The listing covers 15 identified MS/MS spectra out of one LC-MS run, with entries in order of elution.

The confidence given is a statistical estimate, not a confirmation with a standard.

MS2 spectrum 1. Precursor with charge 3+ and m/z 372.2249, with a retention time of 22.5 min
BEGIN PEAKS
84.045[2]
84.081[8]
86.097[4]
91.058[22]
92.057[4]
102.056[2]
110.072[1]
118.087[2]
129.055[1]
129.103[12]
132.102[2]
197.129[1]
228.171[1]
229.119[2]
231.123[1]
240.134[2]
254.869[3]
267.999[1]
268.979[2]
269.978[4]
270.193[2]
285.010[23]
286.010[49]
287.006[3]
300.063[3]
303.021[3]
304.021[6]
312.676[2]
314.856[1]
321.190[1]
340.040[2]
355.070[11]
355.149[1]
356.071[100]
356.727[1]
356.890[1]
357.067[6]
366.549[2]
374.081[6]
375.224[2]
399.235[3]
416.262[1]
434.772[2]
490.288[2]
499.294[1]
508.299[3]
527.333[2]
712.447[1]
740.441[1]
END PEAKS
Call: RLEKNVKEV (confidence 90%)
Monoisotopic mass: 1113.6506 Da
Precursor error: +2.0 ppm
Bonds covered: 7 of 8
Residues whose order the peaks leave open: R1-L2
Annotation:
ion	m/z
y(1)	118.087
y(3)	375.224
b(2)	270.193
b(3)	399.235
b(4)	527.333
b(5) 2+	321.190
b(6)	740.441
b(7) 2+	434.772
b(8) 2+	499.294
y(2)-H2O	229.119
b(5)-NH3 2+	312.676
b(8)-H2O 2+	490.288
a(6)	712.447
precursor-NH3 3+	366.549
immonium E-H2O	84.045
immonium K-NH3	84.081
immonium L/I	86.097
immonium E	102.056

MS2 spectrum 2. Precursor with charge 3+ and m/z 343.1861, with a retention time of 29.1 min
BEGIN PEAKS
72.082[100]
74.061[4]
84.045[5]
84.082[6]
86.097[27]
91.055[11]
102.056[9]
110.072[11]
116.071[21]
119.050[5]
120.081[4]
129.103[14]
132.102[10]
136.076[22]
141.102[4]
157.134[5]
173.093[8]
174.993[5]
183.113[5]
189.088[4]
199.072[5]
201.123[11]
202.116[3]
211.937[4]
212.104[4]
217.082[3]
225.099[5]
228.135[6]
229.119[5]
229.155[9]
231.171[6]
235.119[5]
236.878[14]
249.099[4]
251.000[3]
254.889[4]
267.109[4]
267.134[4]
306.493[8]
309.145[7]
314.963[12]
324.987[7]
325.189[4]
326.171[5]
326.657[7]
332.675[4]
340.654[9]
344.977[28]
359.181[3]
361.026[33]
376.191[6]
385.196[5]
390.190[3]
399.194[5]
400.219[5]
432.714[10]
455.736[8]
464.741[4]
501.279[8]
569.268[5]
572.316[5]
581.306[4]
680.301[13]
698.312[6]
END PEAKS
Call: VESEKSHVL (confidence 98%)
Monoisotopic mass: 1026.5346 Da
Precursor error: +1.8 ppm
Bonds covered: 5 of 8
Residues whose order the peaks leave open: S3-K5, S6-H7
Annotation:
ion	m/z
y(1)	132.102
y(2)	231.171
y(4) 2+	228.135
y(7) 2+	400.219
y(8) 2+	464.741
b(2)	229.119
b(7) 2+	399.194
y(8)-H2O 2+	455.736
b(7)-H2O 2+	390.190
a(2)	201.123
immonium V	72.082
immonium E-H2O	84.045
immonium K-NH3	84.082
immonium L/I	86.097
immonium E	102.056
immonium H	110.072

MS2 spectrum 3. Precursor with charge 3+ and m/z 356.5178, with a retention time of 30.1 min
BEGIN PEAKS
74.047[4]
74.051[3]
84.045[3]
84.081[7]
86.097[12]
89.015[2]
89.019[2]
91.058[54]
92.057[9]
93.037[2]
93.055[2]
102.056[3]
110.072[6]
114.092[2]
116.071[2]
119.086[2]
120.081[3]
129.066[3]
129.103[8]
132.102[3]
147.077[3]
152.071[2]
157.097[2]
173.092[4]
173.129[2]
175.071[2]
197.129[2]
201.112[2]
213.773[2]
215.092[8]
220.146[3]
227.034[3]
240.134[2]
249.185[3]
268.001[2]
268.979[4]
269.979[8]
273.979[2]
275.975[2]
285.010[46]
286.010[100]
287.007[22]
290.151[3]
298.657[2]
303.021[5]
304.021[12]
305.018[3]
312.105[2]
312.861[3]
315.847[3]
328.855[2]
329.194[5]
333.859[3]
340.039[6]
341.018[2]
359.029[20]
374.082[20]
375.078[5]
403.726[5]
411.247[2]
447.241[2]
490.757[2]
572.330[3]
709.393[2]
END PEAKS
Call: SSSPHFRHL (confidence 90%)
Monoisotopic mass: 1066.5308 Da
Precursor error: +0.7 ppm
Bonds covered: 6 of 8
Residues whose order the peaks leave open: F6-H8
Annotation:
ion	m/z
y(1)	132.102
y(4)	572.330
y(5)	709.393
y(6) 2+	403.726
y(7) 2+	447.241
y(8) 2+	490.757
b(2)	175.071
y(1)-H2O	114.092
a(2)	147.077
immonium L/I	86.097
immonium H	110.072
immonium F	120.081

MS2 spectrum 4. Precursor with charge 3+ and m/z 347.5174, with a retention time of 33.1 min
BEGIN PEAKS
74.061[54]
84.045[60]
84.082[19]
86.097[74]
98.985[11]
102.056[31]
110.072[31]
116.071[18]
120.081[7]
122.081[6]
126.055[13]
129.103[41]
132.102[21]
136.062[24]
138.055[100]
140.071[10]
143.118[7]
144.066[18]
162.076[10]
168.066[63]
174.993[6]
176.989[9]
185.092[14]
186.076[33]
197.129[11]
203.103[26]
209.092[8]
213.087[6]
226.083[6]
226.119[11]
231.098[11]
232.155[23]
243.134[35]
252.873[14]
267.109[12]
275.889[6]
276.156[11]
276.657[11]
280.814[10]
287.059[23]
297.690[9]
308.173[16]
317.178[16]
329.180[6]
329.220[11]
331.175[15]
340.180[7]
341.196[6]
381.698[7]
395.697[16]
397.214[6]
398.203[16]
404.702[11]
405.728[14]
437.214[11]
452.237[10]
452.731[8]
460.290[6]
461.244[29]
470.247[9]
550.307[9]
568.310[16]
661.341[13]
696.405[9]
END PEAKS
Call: TENKGIHEL (confidence 99%)
Monoisotopic mass: 1039.5298 Da
Precursor error: +0.5 ppm
Bonds covered: 6 of 8
Residues whose order the peaks leave open: G5-I6, H7-E8
Annotation:
ion	m/z
y(1)	132.102
y(3)	398.203
y(5)	568.310
y(6)	696.405
y(7) 2+	405.728
y(8) 2+	470.247
b(2)	231.098
y(2)-H2O	243.134
y(7)-NH3 2+	397.214
y(8)-H2O 2+	461.244
b(2)-H2O	213.087
b(7)-H2O 2+	381.698
a(1)	74.061
a(2)	203.103
GIH internal	308.173
GIHE internal	437.214
immonium E-H2O	84.045
immonium K-NH3	84.082
immonium L/I	86.097
immonium E	102.056
immonium H	110.072

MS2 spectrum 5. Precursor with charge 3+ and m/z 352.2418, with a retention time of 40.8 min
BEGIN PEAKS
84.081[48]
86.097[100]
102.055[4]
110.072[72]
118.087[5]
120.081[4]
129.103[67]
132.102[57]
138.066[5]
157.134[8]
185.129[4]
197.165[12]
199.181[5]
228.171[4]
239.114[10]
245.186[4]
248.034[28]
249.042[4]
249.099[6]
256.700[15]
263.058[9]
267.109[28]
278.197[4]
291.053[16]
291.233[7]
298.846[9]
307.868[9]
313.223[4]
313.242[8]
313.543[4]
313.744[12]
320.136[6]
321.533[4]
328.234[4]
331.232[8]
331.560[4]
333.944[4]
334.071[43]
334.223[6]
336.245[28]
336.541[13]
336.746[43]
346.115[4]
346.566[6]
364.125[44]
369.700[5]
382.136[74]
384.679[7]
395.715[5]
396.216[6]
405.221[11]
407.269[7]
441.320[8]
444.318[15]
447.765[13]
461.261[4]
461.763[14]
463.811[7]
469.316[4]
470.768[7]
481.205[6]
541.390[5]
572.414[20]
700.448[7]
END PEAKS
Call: KILAKRINV (confidence 90%)
Monoisotopic mass: 1053.7022 Da
Precursor error: +1.3 ppm
Bonds covered: 4 of 8
Residues whose order the peaks leave open: A4-N8
Annotation:
ion	m/z
y(1)	118.087
y(6)	700.448
y(7) 2+	407.269
y(8) 2+	463.811
b(8) 2+	469.316
precursor-NH3 3+	346.566
immonium K-NH3	84.081
immonium L/I	86.097
Likely also present: HEDVKKALL/3 at m/z 351.54, with y(1) 132.102, y(2) 245.186, b(2) 267.109, b(3) 382.136, y(4) 444.318, b(4) 481.205, y(5) 572.414

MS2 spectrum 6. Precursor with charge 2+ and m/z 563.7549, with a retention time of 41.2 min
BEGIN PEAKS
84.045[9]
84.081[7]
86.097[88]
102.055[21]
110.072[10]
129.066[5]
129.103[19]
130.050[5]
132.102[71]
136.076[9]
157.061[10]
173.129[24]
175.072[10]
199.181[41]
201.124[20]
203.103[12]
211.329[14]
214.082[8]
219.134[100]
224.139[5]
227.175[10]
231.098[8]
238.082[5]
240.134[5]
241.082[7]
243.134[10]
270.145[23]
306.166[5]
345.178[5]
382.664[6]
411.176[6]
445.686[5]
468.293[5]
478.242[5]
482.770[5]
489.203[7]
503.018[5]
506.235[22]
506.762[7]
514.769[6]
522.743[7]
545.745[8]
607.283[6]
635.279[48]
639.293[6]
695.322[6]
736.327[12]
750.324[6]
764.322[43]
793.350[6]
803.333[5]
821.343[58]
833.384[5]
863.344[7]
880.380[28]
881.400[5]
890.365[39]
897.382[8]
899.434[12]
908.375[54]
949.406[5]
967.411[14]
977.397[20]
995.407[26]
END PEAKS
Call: REGYEEGSSL (confidence 99%)
Monoisotopic mass: 1125.4938 Da
Precursor error: +1.3 ppm
Bonds covered: 6 of 9
Residues whose order the peaks leave open: R1-Y4
Annotation:
ion	m/z
y(1)	132.102
y(2)	219.134
y(3)	306.166
b(4)	506.235
b(5)	635.279
b(6)	764.322
b(6) 2+	382.664
b(7)	821.343
b(7) 2+	411.176
b(8)	908.375
b(9)	995.407
y(2)-H2O	201.124
y(4)-H2O	345.178
b(7)-H2O	803.333
b(8)-H2O	890.365
b(8)-H2O 2+	445.686
b(9)-H2O	977.397
a(4)	478.242
a(5)	607.283
a(6)	736.327
a(7)	793.350
a(8)	880.380
a(9)	967.411
SS-H2O internal	157.061
SS internal	175.072
immonium E-H2O	84.045
immonium L/I	86.097
immonium E	102.055
immonium Y	136.076

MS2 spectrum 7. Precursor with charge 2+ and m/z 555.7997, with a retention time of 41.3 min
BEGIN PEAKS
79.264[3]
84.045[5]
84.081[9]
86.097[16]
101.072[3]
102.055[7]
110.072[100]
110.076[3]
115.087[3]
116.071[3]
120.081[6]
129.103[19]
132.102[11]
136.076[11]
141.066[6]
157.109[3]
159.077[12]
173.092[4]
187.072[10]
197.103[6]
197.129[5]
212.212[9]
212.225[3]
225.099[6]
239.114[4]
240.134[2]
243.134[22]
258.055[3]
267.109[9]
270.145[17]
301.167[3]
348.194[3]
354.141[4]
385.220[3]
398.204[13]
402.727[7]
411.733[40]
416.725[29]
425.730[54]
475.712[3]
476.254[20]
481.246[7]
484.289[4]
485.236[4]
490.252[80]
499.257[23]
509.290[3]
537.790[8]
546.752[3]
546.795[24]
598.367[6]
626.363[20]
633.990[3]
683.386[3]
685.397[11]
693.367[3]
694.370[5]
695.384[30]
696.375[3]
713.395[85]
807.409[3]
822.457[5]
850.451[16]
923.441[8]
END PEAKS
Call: REVVAASHEL (confidence 99%)
Monoisotopic mass: 1109.5829 Da
Precursor error: +1.7 ppm
Bonds covered: 6 of 9
Residues whose order the peaks leave open: R1-V3
Annotation:
ion	m/z
y(1)	132.102
y(3)	398.204
y(4)	485.236
b(3)	385.220
b(4)	484.289
b(6)	626.363
b(7)	713.395
b(8)	850.451
b(8) 2+	425.730
b(9) 2+	490.252
y(2)-H2O	243.134
b(7)-H2O	695.384
b(7)-NH3	696.375
b(7)-H2O 2+	348.194
b(8)-H2O 2+	416.725
b(9)-H2O 2+	481.246
a(6)	598.367
a(7)	685.397
a(8)	822.457
precursor-H2O 2+	546.795
AS-H2O internal	141.066
AS internal	159.077
SH-CO internal	197.103
SH internal	225.099
HE-CO internal	239.114
HE internal	267.109
SHE internal	354.141
immonium E-H2O	84.045
immonium L/I	86.097
immonium E	102.055
immonium H	110.072

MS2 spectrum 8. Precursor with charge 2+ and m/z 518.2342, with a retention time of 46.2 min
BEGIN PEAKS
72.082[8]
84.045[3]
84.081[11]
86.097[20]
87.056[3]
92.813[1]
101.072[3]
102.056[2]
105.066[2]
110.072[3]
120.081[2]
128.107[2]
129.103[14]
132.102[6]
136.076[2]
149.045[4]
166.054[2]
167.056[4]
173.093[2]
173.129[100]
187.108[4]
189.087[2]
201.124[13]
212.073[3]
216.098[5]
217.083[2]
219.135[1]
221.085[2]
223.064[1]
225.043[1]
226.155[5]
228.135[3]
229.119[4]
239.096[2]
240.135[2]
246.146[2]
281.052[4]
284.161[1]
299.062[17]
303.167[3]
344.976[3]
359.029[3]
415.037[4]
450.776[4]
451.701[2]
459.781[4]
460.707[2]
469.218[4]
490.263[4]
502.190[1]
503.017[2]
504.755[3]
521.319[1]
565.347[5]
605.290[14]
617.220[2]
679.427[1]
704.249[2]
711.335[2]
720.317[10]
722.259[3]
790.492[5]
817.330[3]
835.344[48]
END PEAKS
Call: SIDDDRDSL (confidence 99%)
Monoisotopic mass: 1034.4516 Da
Precursor error: +2.1 ppm
Bonds covered: 6 of 8
Residues whose order the peaks leave open: S1-I2, R6-D7
Annotation:
ion	m/z
y(1)	132.102
y(2)	219.135
y(4)	490.263
y(5)	605.290
y(6)	720.317
y(7)	835.344
b(2)	201.124
b(7)	817.330
a(2)	173.129
ID internal	229.119
DDDR internal	502.190
immonium L/I	86.097

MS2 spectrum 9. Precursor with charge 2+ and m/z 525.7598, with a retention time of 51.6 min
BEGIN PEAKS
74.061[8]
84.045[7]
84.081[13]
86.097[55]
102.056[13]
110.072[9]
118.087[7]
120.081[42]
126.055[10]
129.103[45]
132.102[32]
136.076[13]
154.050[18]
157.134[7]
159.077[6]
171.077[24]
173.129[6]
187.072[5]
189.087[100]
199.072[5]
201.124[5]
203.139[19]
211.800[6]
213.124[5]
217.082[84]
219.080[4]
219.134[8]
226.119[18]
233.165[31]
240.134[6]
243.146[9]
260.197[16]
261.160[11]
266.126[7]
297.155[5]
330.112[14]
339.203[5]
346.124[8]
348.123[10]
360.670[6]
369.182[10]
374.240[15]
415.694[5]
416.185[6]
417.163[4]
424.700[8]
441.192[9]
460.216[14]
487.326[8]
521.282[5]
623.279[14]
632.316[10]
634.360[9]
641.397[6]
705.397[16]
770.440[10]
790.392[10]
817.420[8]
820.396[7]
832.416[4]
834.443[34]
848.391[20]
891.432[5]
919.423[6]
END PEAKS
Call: SEEAM(ox)INKL (confidence 99%)
Monoisotopic mass: 1049.5063 Da
Precursor error: -1.2 ppm
Bonds covered: 7 of 8
Residues whose order the peaks leave open: S1-E2
Annotation:
ion	m/z
y(1)	132.102
y(2)	260.197
y(3)	374.240
y(4)	487.326
y(5)	634.360
y(6)	705.397
y(7)	834.443
b(2)	217.082
b(3)	346.124
b(4)	417.163
b(8)	919.423
b(8) 2+	460.216
y(6)-CH4SO	641.397
y(7)-CH4SO	770.440
y(7)-NH3	817.420
b(2)-H2O	199.072
a(2)	189.087
AM(ox) internal	219.080
NK internal	243.146
EAM(ox)-H2O internal	330.112
EAM(ox) internal	348.123
immonium E-H2O	84.045
immonium K-NH3	84.081
immonium L/I	86.097
immonium E	102.056

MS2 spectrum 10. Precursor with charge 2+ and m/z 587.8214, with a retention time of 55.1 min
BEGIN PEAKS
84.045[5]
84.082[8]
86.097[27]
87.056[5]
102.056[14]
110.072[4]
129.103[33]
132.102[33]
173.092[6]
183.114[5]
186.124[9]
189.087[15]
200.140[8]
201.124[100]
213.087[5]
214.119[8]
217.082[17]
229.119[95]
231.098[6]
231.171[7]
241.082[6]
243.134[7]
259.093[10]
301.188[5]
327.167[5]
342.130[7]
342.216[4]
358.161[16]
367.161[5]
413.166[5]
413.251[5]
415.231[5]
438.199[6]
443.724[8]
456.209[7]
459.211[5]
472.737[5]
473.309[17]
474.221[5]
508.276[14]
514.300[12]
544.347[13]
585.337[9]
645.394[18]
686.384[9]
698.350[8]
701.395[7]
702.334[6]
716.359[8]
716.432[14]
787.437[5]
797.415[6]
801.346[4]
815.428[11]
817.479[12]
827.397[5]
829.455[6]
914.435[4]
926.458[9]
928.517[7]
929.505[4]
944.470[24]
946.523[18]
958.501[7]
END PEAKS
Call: VEETATAKNVL (confidence 99%)
Monoisotopic mass: 1173.6241 Da
Precursor error: +3.5 ppm
Bonds covered: 8 of 10
Residues whose order the peaks leave open: V1-E2, K8-N9
Annotation:
ion	m/z
y(1)	132.102
y(2)	231.171
y(4)	473.309
y(5)	544.347
y(6)	645.394
y(7)	716.432
y(8)	817.479
y(9)	946.523
b(2)	229.119
b(3)	358.161
b(4)	459.211
b(7)	702.334
b(9)	944.470
b(9) 2+	472.737
y(9)-H2O	928.517
y(9)-NH3	929.505
b(9)-H2O	926.458
a(2)	201.124
TA internal	173.092
NV-CO internal	186.124
AK internal	200.140
ET-H2O internal	213.087
NV internal	214.119
ET internal	231.098
EE-H2O internal	241.082
EE internal	259.093
TAK internal	301.188
KNV internal	342.216
AKNV internal	413.251
TAKN internal	415.231
immonium E-H2O	84.045
immonium K-NH3	84.082
immonium L/I	86.097
immonium N	87.056
immonium E	102.056

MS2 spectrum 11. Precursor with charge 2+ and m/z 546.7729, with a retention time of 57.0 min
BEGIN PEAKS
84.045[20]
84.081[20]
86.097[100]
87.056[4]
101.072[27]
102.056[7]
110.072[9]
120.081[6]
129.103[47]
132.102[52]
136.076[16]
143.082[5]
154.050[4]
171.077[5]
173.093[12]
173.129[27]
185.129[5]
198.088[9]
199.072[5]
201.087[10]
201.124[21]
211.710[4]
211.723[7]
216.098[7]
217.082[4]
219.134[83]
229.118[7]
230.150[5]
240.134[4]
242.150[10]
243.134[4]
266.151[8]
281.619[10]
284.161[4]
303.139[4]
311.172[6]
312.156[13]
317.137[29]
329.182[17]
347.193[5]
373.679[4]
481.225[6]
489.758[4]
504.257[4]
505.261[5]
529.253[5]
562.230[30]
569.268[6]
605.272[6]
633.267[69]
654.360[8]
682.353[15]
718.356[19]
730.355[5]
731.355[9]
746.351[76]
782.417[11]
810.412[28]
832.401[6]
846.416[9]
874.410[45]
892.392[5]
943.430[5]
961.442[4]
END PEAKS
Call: REM(ox)EALQSL (confidence 99%)
Monoisotopic mass: 1091.5281 Da
Precursor error: +2.9 ppm
Bonds covered: 5 of 8
Residues whose order the peaks leave open: R1-E4
Annotation:
ion	m/z
y(1)	132.102
y(2)	219.134
y(3)	347.193
b(4)	562.230
b(4) 2+	281.619
b(5)	633.267
b(5) 2+	317.137
b(6)	746.351
b(6) 2+	373.679
b(7)	874.410
b(8)	961.442
b(8) 2+	481.225
y(2)-H2O	201.124
y(3)-H2O	329.182
b(5)-CH4SO	569.268
b(6)-CH4SO	682.353
b(7)-CH4SO	810.412
b(8)-H2O	943.430
a(5)	605.272
a(6)	718.356
a(7)	846.416
EA-CO internal	173.093
AL internal	185.129
QS-H2O internal	198.088
EA internal	201.087
QS internal	216.098
LQ internal	242.150
immonium E-H2O	84.045
immonium L/I	86.097
immonium Q	101.072
immonium E	102.056

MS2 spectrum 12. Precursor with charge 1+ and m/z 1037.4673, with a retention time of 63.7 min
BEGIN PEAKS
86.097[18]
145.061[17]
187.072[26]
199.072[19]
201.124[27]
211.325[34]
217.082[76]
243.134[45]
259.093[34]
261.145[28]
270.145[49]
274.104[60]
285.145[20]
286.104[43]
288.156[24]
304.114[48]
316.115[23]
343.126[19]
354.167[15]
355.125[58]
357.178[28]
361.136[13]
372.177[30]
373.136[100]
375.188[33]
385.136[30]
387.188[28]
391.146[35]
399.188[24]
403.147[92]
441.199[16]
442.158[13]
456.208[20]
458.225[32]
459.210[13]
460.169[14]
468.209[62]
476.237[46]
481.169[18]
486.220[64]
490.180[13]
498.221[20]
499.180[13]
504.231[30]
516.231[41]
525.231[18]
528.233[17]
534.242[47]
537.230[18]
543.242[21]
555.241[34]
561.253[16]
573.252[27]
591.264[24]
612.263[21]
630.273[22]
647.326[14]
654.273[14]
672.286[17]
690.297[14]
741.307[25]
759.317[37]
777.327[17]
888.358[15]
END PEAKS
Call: SESSLSGEEL (confidence 99%)
Monoisotopic mass: 1036.4560 Da
Precursor error: +3.8 ppm
Bonds covered: 6 of 9
Residues whose order the peaks leave open: S1-E2, G7-E8, E9-L10
Annotation:
ion	m/z
y(2)	261.145
y(5)	534.242
y(6)	647.326
b(2)	217.082
b(3)	304.114
b(4)	391.146
b(5)	504.231
b(6)	591.264
b(8)	777.327
y(2)-H2O	243.134
y(3)-H2O	372.177
y(5)-H2O	516.231
b(5)-H2O	486.220
b(6)-H2O	573.252
b(7)-H2O	630.273
b(8)-H2O	759.317
b(9)-H2O	888.358
a(5)	476.237
SSL-H2O internal	270.145
SGE internal	274.104
SSL internal	288.156
GEE internal	316.115
SSLS internal	375.188
LSGE internal	387.188
SGEE internal	403.147
immonium L/I	86.097

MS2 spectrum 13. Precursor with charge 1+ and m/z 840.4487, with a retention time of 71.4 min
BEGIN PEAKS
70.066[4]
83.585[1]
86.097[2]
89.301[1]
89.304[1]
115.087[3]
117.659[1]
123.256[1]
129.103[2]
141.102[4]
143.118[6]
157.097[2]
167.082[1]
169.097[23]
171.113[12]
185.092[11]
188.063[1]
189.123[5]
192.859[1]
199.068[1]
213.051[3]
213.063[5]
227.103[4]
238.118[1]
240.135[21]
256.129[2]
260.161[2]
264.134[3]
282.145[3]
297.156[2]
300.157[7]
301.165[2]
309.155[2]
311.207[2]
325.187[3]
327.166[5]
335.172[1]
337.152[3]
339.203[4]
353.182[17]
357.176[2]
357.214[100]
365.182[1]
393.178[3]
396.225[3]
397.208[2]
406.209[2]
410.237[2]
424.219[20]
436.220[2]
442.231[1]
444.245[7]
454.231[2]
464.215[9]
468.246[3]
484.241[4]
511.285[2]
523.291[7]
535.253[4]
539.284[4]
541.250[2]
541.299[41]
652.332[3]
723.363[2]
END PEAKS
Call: GLEPSPAAV (confidence 99%)
Monoisotopic mass: 839.4389 Da
Precursor error: +3.0 ppm
Bonds covered: 7 of 8
Residues whose order the peaks leave open: G1-L2
Annotation:
ion	m/z
y(2)	189.123
y(3)	260.161
y(4)	357.214
y(5)	444.245
y(6)	541.299
b(2)	171.113
b(3)	300.157
b(4)	397.208
b(5)	484.241
b(7)	652.332
b(8)	723.363
y(4)-H2O	339.203
y(6)-H2O	523.291
a(2)	143.118
PA-CO internal	141.102
PS-CO internal	157.097
PS-H2O internal	167.082
PA internal	169.097
PS internal	185.092
EP internal	227.103
SPA-H2O internal	238.118
PAA internal	240.135
SPA internal	256.129
PSP-H2O internal	264.134
PSP internal	282.145
SPAA internal	327.166
PSPA internal	353.182
PSPAA internal	424.219
immonium P	70.066
immonium L/I	86.097

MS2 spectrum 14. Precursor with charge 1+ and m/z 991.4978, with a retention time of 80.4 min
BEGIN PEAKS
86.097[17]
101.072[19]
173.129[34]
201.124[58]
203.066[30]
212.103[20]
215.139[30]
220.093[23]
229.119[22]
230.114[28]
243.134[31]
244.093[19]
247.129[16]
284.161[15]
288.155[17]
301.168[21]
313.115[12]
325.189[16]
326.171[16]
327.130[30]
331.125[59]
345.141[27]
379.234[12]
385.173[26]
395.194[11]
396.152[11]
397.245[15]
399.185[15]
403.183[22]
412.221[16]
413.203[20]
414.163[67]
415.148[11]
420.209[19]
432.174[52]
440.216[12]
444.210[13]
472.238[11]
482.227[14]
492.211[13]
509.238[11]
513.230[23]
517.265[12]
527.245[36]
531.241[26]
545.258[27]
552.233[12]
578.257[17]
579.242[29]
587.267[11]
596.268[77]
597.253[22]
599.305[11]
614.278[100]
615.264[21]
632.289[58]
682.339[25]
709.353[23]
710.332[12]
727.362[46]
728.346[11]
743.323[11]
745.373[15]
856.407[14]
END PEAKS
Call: SLSDQTLEV (confidence 99%)
Monoisotopic mass: 990.4870 Da
Precursor error: +3.6 ppm
Bonds covered: 6 of 8
Residues whose order the peaks leave open: S1-L2, E8-V9
Annotation:
ion	m/z
y(2)	247.129
b(2)	201.124
b(3)	288.155
b(4)	403.183
b(5)	531.241
b(6)	632.289
b(7)	745.373
y(2)-H2O	229.119
b(4)-H2O	385.173
b(5)-H2O	513.230
b(6)-H2O	614.278
b(6)-NH3	615.264
b(7)-H2O	727.362
b(7)-NH3	728.346
b(8)-H2O	856.407
a(2)	173.129
SDQ-H2O internal	313.115
DQT-H2O internal	327.130
SDQ internal	331.125
DQT internal	345.141
SDQT internal	432.174
LSDQ internal	444.210
QTLE internal	472.238
immonium L/I	86.097
immonium Q	101.072

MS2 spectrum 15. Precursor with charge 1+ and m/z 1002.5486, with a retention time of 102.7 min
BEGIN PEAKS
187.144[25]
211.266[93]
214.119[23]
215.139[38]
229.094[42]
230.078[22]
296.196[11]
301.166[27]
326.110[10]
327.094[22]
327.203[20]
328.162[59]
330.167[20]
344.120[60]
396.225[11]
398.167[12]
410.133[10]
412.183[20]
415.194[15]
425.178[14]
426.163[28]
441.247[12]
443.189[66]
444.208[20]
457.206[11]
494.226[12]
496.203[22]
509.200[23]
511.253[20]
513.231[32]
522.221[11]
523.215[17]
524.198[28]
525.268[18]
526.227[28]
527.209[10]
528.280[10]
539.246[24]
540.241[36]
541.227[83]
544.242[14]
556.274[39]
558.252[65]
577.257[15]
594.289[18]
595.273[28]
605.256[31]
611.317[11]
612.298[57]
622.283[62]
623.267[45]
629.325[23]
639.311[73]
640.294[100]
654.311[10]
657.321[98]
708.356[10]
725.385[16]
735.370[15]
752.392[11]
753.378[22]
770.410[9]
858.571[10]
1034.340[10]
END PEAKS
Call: TLDNNVLTL (confidence 98%)
Monoisotopic mass: 1001.5393 Da
Precursor error: +2.0 ppm
Bonds covered: 6 of 8
Residues whose order the peaks leave open: T1-L2, T8-L9
Annotation:
ion	m/z
b(2)	215.139
b(3)	330.167
b(4)	444.208
b(5)	558.252
b(6)	657.321
b(7)	770.410
b(5)-H2O	540.241
b(5)-NH3	541.227
b(6)-H2O	639.311
b(6)-NH3	640.294
b(7)-H2O	752.392
b(7)-NH3	753.378
a(2)	187.144
a(6)	629.325
NVL internal	327.203
NNV internal	328.162
DNN internal	344.120
NNVL internal	441.247
DNNV internal	443.189
LDNN internal	457.206

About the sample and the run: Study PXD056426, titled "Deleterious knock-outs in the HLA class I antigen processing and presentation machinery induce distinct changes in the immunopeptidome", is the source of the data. The sample comes from Homo sapiens. The study examines how knocking out single genes of the HLA class I antigen processing and presentation machinery (B2M, TAP1, TAP2, TAPBP, IRF2, PDIA3, ERAP1, GANAB, SPPL3, CANX, CALR) in isogenic HAP1 cells changes the presented immunopeptidome compared with wild type cells. Three biological replicates per clone were immunoprecipitated for HLA-I peptides and measured by DDA and DIA, alongside shotgun proteomics. Experimental condition: strain: HAP1; material: cultured cells; extract: HLA class I immunopeptides (W6/32 immunoprecipitation). Was there a digestion step? No, the peptides were measured without protease treatment. The measurements used Q Exactive HF as the mass spectrometer and HCD for fragmentation.